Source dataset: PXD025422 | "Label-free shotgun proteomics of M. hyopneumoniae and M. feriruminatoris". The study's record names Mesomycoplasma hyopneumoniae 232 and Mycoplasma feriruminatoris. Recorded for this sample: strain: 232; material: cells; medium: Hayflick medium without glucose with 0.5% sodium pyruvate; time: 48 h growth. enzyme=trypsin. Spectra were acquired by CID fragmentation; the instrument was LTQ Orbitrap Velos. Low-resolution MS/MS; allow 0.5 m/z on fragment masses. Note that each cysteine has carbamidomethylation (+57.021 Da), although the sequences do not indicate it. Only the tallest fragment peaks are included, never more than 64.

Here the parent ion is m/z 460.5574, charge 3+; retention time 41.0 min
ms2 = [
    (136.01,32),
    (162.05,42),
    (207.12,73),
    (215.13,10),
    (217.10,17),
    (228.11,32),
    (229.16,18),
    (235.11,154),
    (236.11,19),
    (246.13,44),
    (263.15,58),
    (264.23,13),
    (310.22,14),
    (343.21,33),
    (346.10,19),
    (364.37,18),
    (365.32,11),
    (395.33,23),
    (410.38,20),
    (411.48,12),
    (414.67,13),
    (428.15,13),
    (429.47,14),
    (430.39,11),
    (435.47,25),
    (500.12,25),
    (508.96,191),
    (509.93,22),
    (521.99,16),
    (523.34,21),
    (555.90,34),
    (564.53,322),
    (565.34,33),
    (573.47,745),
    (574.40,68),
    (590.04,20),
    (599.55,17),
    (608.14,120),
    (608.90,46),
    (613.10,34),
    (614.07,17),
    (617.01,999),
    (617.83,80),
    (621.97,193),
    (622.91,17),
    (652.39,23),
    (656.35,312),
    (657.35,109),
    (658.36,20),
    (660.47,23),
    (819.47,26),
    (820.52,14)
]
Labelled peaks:
523.34: y4
652.39: y5 +E
395.33: y6²⁺ +H
508.96: y8²⁺ +IN
573.47: y9²⁺ +E
617.01: y10²⁺ +S
235.11: b2 +FS
564.53: y9-H2O²⁺
207.12: a2
136.01: imm. Y
Proposed sequence: FSEINHENVYK - firm
Mods: none | Precursor mass error: -1.0 ppm | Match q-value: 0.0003 | Organism: Mesomycoplasma hyopneumoniae